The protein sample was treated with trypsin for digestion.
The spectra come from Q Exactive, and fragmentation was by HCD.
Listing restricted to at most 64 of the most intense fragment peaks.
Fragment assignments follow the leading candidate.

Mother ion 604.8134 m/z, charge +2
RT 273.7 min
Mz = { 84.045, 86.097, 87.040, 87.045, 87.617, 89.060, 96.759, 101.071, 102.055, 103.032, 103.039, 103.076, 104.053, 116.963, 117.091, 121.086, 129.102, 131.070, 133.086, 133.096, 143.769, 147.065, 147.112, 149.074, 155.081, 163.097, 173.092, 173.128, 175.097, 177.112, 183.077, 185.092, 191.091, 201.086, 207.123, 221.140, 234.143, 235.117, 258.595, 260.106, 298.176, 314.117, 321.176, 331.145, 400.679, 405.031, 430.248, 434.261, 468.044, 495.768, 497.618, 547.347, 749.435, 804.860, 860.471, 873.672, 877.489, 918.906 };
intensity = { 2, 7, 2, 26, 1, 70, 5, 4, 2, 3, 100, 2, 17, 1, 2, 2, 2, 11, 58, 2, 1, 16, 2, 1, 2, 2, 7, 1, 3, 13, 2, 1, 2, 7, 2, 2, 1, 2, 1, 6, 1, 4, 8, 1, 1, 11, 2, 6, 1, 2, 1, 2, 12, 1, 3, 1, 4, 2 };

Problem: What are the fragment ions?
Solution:
- 84.045: E-18 immonium
- 86.097: L/I immonium
- 101.071: Q immonium
- 102.055: a1
- 104.053: M immonium
- 129.102: y1-18
- 147.112: y1
- 173.092: a2
- 183.077: b2-18
- 201.086: b2
- 234.143: y2
- 314.117: b3-18
- 321.176: y3
- 430.248: y8-18^2+
- 434.261: y4
- 495.768: y9-18^2+
- 547.347: y5
- 749.435: y7
- 860.471: y8-17
- 877.489: y8

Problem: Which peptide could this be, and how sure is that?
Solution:
1. EAMQTTIISSK, almost certain

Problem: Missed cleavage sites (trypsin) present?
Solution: Missed cleavages: none.

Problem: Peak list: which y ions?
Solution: y1, y2, y3, y4, y5, y7 and y8.